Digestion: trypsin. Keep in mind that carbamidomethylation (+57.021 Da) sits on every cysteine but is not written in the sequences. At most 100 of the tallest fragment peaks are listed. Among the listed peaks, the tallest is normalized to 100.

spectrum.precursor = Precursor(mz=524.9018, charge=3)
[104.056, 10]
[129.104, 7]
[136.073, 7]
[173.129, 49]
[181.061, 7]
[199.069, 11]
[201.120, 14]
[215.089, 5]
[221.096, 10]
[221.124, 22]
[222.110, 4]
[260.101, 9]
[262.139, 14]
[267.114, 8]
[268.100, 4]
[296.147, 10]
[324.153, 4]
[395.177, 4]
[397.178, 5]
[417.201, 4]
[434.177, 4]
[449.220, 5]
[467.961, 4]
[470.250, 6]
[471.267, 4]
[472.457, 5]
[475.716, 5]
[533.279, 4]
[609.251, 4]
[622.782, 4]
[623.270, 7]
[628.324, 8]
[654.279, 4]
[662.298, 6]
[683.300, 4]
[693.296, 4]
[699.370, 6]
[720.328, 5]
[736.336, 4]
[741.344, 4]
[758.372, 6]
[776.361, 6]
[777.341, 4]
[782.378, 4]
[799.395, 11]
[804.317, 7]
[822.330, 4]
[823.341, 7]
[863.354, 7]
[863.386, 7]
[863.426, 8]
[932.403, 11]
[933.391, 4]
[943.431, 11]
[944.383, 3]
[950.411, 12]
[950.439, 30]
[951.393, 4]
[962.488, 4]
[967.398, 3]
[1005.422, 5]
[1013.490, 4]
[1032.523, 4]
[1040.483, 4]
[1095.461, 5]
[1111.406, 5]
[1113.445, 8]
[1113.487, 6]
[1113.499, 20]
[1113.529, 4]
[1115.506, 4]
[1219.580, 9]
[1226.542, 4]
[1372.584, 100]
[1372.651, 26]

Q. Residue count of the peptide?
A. Peptide length = 14 residues.

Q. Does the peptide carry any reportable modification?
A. None.

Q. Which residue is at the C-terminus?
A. Lysine, i.e. K.

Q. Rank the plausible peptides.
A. TVGAMYSSNERDDK [99%]

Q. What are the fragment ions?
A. 1372.58 y(12), 173.13 a(2), 262.14 y(2), 201.12 b(2), 950.41 y(8), 932.40 y(8)-H2O, 863.39 y(7), 129.10 y(1)-H2O, 136.07 immonium Y, 662.30 y(5), 776.36 y(6), 1113.49 y(9), 1095.46 y(9)-H2O, 475.72 y(8)²⁺, 933.39 y(8)-NH3, 736.34 y(13)²⁺